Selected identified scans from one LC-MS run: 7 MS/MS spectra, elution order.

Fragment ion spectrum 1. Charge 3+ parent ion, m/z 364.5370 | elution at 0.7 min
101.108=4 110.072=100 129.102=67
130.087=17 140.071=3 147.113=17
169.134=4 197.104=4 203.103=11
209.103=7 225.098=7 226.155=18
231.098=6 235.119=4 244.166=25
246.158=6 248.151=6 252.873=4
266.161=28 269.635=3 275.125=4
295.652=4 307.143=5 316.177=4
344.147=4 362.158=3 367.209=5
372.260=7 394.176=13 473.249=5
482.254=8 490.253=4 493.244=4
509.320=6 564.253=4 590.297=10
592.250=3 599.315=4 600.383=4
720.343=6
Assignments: 147.113: y1+ | 244.166: y2+ | 372.260: y3+ | 509.320: y4+ | 367.209: y6++ | 482.254: y8++ | 720.343: b6+ | 473.249: b8++ | 129.102: y1-H2O+ | 130.087: y1-NH3+ | 226.155: y2-H2O+ | 101.108: a1+ | 197.104: int(SH-CO) | 203.103: int(TE-CO) | 225.098: int(SH) | 231.098: int(TE) | 266.161: int(HK) | 275.125: int(HH) | 344.147: int(SHH-H2O) | 362.158: int(SHH) | 490.253: int(SHHK) | 110.072: imm H
Possible sequences:
- KTESHHKPK, 99%

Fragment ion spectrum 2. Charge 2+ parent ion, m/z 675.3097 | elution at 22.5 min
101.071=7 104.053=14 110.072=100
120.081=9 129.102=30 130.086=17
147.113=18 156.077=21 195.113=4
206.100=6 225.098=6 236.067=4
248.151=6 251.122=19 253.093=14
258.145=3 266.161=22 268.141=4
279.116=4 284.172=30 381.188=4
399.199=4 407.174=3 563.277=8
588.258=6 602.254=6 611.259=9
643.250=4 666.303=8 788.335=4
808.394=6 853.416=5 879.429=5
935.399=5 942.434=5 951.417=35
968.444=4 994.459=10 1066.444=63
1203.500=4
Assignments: 147.113: y1+ | 284.172: y2+ | 399.199: y3+ | 279.116: b2+ | 407.174: b3+ | 563.277: b4+ | 951.417: b7+ | 1066.444: b8+ | 1203.500: b9+ | 602.254: b9++ | 129.102: y1-H2O+ | 130.086: y1-NH3+ | 266.161: y2-H2O+ | 381.188: y3-H2O+ | 251.122: a2+ | 666.303: parent-H2O++ | 225.098: int(DH-CO) | 253.093: int(DH) | 101.071: imm Q | 104.053: imm M | 110.072: imm H | 120.081: imm F
Possible sequences:
- MFQRC[Carbamidomethyl]LDDHK, 99%

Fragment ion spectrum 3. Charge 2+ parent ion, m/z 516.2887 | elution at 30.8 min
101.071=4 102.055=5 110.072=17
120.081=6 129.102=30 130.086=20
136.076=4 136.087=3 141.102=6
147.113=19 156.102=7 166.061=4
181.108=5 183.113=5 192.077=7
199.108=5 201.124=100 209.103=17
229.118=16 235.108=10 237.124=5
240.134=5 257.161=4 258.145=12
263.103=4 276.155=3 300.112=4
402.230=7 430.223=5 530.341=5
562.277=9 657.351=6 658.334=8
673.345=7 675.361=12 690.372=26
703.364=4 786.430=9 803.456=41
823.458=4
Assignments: 147.113: y1+ | 530.341: y4+ | 690.372: y5+ | 803.456: y6+ | 402.230: y6++ | 229.118: b2+ | 658.334: b5+ | 129.102: y1-H2O+ | 130.086: y1-NH3+ | 258.145: y2-NH3+ | 257.161: y4-NH3++ | 673.345: y5-NH3+ | 786.430: y6-NH3+ | 201.124: a2+ | 430.223: int(LC[Carbamidomethyl]R) | 101.071: imm Q
Possible sequences:
- DILC[Carbamidomethyl]RVQK, 99%

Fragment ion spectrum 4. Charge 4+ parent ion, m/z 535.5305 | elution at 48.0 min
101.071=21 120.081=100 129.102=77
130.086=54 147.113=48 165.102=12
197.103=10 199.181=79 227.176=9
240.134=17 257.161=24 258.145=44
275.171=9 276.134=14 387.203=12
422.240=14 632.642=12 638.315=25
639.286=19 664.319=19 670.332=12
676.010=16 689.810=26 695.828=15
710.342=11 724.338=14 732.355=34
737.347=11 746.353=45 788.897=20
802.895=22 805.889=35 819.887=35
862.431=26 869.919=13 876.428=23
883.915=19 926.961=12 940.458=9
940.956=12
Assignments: 147.113: y1+ | 275.171: y2+ | 422.240: y3+ | 638.315: y17+++ | 676.010: y18+++ | 227.176: b2+ | 802.895: b15++ | 129.102: y1-H2O+ | 130.086: y1-NH3+ | 257.161: y2-H2O+ | 258.145: y2-NH3+ | 199.181: a2+ | 276.134: int(FQ) | 101.071: imm Q | 120.081: imm F
Possible sequences:
- IIGRC[Carbamidomethyl]TGTATNSRDTIFQK, 90%

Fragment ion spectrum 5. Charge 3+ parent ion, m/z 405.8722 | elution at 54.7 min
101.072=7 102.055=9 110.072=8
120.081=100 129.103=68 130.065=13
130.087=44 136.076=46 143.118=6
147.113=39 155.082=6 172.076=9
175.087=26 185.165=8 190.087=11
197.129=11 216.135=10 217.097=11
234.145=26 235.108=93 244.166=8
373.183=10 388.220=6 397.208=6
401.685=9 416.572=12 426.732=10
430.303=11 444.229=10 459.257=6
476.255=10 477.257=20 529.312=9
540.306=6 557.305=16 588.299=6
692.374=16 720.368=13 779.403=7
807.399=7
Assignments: 147.113: y1+ | 234.145: y2+ | 397.208: y3+ | 426.732: y7++ | 477.257: y8++ | 129.103: y1-H2O+ | 130.087: y1-NH3+ | 216.135: y2-H2O+ | 235.108: a2+ | 373.183: int(TDR) | 120.081: imm F | 136.076: imm Y
Possible sequences:
- DFTDRLAYSK, 99%

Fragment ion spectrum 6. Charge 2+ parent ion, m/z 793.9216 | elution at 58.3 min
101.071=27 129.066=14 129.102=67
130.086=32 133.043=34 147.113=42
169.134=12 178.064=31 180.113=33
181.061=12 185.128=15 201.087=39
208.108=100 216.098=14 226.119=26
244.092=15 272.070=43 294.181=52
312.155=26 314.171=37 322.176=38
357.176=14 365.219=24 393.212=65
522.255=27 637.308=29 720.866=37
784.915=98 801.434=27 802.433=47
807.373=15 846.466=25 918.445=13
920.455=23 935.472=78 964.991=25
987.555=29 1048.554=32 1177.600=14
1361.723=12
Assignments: 147.113: y1+ | 637.308: y5+ | 935.472: y8+ | 1048.554: y9+ | 1177.600: y10+ | 1361.723: y12+ | 226.119: b2+ | 720.866: b13++ | 129.102: y1-H2O+ | 130.086: y1-NH3+ | 918.445: y8-NH3+ | 208.108: b2-H2O+ | 322.176: b3-NH3+ | 393.212: b4-NH3+ | 522.255: b5-NH3+ | 101.071: a1+ | 784.915: parent-H2O++ | 185.128: int(IA) | 201.087: int(AE) | 314.171: int(IAE) | 133.043: imm C(cam)
Possible sequences:
- QPIAEIGQIC[Carbamidomethyl]SSRK, 90%

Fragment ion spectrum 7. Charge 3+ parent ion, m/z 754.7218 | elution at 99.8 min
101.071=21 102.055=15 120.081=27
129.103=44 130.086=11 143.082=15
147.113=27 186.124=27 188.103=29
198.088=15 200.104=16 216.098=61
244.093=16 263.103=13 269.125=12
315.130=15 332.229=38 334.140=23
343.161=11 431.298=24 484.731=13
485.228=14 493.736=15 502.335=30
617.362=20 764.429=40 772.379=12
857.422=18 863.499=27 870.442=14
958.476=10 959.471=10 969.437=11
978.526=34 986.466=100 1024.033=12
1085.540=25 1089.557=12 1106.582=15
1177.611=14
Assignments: 147.113: y1+ | 332.229: y3+ | 431.298: y4+ | 502.335: y5+ | 617.362: y6+ | 764.429: y7+ | 863.499: y8+ | 978.526: y9+ | 1106.582: y10+ | 1177.611: y11+ | 1024.033: y20++ | 216.098: b2+ | 857.422: b9+ | 986.466: b10+ | 493.736: b10++ | 1085.540: b11+ | 129.103: y1-H2O+ | 130.086: y1-NH3+ | 1089.557: y10-NH3+ | 198.088: b2-H2O+ | 269.125: b3-H2O+ | 969.437: b10-NH3+ | 484.731: b10-H2O++ | 485.228: b10-NH3++ | 188.103: a2+ | 958.476: a10+ | 143.082: int(AA) | 186.124: int(GK) | 200.104: int(AQ) | 244.093: int(QD) | 263.103: int(FD) | 315.130: int(AQD) | 334.140: int(FDA) | 343.161: int(QDV) | 101.071: imm Q | 102.055: imm E | 120.081: imm F | 959.471: a10+ 13C
Possible sequences:
- NTAQGRSAAEVAQDVFDAVGKK, 99%

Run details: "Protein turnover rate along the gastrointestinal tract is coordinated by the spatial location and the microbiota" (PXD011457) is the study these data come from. The sample material stems from Mus musculus. Sample details: fraction: SAX fraction pH 11. Enzymatic digestion was performed using trypsin. Fragmentation = HCD.